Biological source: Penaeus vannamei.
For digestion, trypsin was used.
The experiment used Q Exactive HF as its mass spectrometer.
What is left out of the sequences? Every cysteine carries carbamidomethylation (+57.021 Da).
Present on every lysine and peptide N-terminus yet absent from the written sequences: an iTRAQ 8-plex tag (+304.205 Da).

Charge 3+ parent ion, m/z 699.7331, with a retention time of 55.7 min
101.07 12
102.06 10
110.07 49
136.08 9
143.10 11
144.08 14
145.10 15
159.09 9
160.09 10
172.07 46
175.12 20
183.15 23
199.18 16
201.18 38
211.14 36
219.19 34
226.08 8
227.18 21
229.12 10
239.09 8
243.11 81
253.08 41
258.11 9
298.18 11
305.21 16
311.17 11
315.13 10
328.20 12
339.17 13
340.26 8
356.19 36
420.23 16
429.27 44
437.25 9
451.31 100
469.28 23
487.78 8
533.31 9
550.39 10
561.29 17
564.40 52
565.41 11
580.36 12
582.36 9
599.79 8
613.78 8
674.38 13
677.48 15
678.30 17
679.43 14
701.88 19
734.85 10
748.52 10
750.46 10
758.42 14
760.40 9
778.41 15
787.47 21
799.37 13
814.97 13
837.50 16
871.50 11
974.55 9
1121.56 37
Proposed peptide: DLGSTLDDVEALLK
Confidence: 0.99
Modified residues: only the fixed ones; Mass error: -2.5 ppm; Cleavages seen: 8 of 13; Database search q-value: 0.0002; Species: Penaeus vannamei; Neutral mass: 2096.177 Da; Order not fixed by the main ion series: G3-T5, L6-D8, V9-E10
Matched peaks: 102.06 (imm E), 305.21 (whole tag), 420.23 (b1), 451.31 (y1), 533.31 (b2), 564.40 (y2), 677.48 (y3), 748.52 (y4), 760.40 (b5-H2O), 778.41 (b5), 1121.56 (b8)